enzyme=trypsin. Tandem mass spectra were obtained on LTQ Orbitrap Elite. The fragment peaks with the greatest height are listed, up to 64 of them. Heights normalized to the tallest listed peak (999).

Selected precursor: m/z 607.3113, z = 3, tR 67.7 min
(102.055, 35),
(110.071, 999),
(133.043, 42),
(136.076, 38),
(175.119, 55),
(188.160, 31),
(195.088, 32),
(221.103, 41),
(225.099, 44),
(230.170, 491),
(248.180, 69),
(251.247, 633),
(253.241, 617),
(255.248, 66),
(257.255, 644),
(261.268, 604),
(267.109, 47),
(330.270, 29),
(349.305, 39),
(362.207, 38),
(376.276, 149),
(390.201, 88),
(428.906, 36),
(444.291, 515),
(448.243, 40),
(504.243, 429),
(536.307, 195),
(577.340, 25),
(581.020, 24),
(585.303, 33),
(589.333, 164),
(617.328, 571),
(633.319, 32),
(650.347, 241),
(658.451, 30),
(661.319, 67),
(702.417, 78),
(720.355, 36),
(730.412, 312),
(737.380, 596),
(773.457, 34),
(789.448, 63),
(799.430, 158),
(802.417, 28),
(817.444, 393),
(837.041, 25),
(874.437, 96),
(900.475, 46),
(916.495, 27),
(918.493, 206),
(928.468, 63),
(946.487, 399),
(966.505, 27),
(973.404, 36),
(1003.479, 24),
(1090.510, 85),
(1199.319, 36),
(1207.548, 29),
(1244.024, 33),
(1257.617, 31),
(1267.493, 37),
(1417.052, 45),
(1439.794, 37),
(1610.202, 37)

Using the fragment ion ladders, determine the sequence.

Charge 3+ and m/z 607.3113 put the neutral mass of the precursor at 1818.912 Da.

y fragments, read from the C-terminus, starting with one water and one proton (19.018):
y1 376.276: +357.258 = K(+229.16)
y2 536.307: +160.031 = C(+57.02)
y3 650.347: +114.040 = N
y4 737.380: +87.033 = S
y5 874.437: +137.057 = H
y6 1003.479: +129.042 = E
y7 1090.510: +87.031 = S
Spacing between the final y ion and MH+: 729.41 = residues not identified by this step

The b series is read from the N-terminus and starts from a proton (1.007):
b1 390.201: +389.194 = C(+57.02) with the terminal +229.16
b2 504.243: +114.042 = N
b3 617.328: +113.085 = L/I
b4 730.412: +113.084 = L/I
b5 817.444: +87.032 = S
b6 946.487: +129.043 = E

The matched sequence, (+229.16)-C(+57.02)NLLSEHSNC(+57.02)K(+229.16), has a theoretical mass of 1818.912 Da. The masses do not tell L from I, so that choice is not read from the ladders.

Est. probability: 0.99
Peak labels: 376.276 y1 | 536.307 y2 | 650.347 y3 | 737.380 y4 | 874.437 y5 | 1003.479 y6 | 1090.510 y7 | 390.201 b1 | 504.243 b2 | 617.328 b3 | 730.412 b4 | 817.444 b5 | 946.487 b6 | 633.319 y3-NH3 | 720.355 y4-NH3 | 799.430 b5-H2O | 928.468 b6-H2O | 362.207 a1 | 589.333 a3 | 702.417 a4 | 789.448 a5 | 918.493 a6 | 225.099 internal-HS | 267.109 internal-EH | 102.055 Imm-E | 110.071 Imm-H | 133.043 Imm-C(cam) | 230.170 tag ion